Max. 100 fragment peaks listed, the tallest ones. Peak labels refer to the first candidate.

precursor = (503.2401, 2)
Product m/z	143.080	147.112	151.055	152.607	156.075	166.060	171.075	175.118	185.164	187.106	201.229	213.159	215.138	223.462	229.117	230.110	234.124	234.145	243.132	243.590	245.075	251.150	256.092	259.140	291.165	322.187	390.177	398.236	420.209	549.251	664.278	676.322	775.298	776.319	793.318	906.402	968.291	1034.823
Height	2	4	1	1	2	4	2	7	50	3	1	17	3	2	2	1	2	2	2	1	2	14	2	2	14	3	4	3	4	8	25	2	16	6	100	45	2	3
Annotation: y1 at 147.112; y2 at 234.145; y3 at 291.165; y4 at 420.209; y5 at 549.251; y6 at 664.278; y7 at 793.318; y8 at 906.402; b2 at 213.159; a2 at 185.164; LE-CO internal at 215.138; LE internal at 243.132; ED internal at 245.075
Best hit: VLEDEEGSK
Match confidence: confident
Mass error: -0.6 ppm; Share of listed intensity explained: 76%; Backbone bonds with an ion: 8 of 8; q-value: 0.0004; Residues whose order the peaks leave open: none

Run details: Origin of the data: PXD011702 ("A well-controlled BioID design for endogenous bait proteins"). The sample was taken from Homo sapiens. Experimental condition: strain: HCT116; material: cells; treatment: doxorubicin and biotin; dose: doxorubicin 1 µM; biotin 50 µM; time: 24 h; medium: McCoy's 5A with dialyzed FBS; extract: streptavidin enrichment of biotinylated proteins. The proteins were cleaved with trypsin. Acquisition instrument: Q Exactive. Charge deconvolution was applied to those fragments whose charge was readable.